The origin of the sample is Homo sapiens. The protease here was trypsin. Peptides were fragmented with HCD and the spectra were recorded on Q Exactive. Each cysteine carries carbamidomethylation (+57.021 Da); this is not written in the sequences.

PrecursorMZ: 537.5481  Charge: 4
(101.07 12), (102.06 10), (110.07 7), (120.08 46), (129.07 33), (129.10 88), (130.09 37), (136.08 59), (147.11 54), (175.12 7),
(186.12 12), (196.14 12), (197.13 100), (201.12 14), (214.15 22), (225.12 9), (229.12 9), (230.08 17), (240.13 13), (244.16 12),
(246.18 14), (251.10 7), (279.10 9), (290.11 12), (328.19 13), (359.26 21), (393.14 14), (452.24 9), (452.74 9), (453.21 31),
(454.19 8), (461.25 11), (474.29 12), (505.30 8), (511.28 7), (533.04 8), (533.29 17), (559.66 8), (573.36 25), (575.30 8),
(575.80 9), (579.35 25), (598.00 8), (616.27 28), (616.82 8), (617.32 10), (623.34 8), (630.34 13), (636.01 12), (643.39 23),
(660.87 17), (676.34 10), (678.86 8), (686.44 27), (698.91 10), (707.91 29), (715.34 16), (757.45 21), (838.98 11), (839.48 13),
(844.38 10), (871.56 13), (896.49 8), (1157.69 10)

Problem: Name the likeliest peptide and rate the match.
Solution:
1) QINDYVEKGTQGKIVDLVK (confidence 99%)

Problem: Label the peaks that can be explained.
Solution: 101.07 a1, 102.06 imm. E, 129.10 y1-H2O, 130.09 y1-NH3, 136.08 imm. Y, 147.11 y1, 186.12 KG internal, 201.12 VE-CO internal, 214.15 a2, 225.12 b2-NH3, 229.12 VE internal, 230.08 ND internal, 246.18 y2, 251.10 DY-CO internal, 279.10 DY internal, 328.19 IVD internal, 359.26 y3, 393.14 NDY internal, 453.21 b4-H2O, 454.19 b4-NH3, 474.29 y4, 505.30 y14^3+, 533.04 precursor-H2O^4+, 533.29 precursor-NH3^4+, 559.66 y15^3+, 573.36 y5, 579.35 y11^2+, 598.00 y16^3+, 616.27 b5-H2O, 636.01 y17^3+, 643.39 y12^2+, 686.44 y6, 698.91 y13-H2O^2+, 707.91 y13^2+, 715.34 b6-H2O, 757.45 y14^2+, 838.98 y15^2+, 839.48 y15^2+ isotope, 844.38 b7-H2O, 871.56 y8, 896.49 y16^2+, 1157.69 y11

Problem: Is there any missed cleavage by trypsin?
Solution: 2, namely after K8 and K13.

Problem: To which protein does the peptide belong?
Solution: Alpha-1-antitrypsin (SERPINA1, P01009), residues 180 to 198.

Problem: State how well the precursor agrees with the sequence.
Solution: The error is 0.0 ppm, given a calculated m/z of 537.5481.